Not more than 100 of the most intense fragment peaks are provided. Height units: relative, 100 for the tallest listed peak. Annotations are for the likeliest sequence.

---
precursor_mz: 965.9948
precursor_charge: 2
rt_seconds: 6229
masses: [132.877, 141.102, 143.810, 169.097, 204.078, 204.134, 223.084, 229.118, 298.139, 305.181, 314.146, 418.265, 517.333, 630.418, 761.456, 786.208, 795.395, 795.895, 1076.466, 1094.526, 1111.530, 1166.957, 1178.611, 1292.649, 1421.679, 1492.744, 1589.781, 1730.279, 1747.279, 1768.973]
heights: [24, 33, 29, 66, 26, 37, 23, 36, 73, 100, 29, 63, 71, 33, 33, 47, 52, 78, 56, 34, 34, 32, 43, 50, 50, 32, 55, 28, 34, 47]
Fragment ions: y2 204.134, y3 305.181, y4 418.265, y5 517.333, y6 630.418, y7 761.456, y11 1178.611, y12 1292.649, y13 1421.679, y15 1589.781, y15^2 795.395, b2 229.118, internal PA-CO 141.102, internal PA 169.097, internal PAE 298.139, y15^2 M+1 795.895
Putative peptide: IDLPAENSNSEMIVITGK
ID confidence: confident
Modified residues: none
Elemental formula: C82H139N21O30S
Monoisotopic mass: 1929.9717 Da
Precursor mass error: +1.7 ppm
Share of listed intensity explained: 65%
Cleavages seen: 11 of 17
Source protein: Vigilin (HDLBP, A0A671VJ82)
Protein positions: 619-636
Organism: Sparus aurata
Stretches of unproven order: I1-D2, P4-A5, S8-E11, G17-K18

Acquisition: Biological source: Sparus aurata. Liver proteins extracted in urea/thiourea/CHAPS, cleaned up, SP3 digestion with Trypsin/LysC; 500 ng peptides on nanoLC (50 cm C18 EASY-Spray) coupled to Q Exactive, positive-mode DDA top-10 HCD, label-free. The sample: material: liver; trial: overcrowding; time: 54 days. Protease for the digest: trypsin. Run on Q Exactive.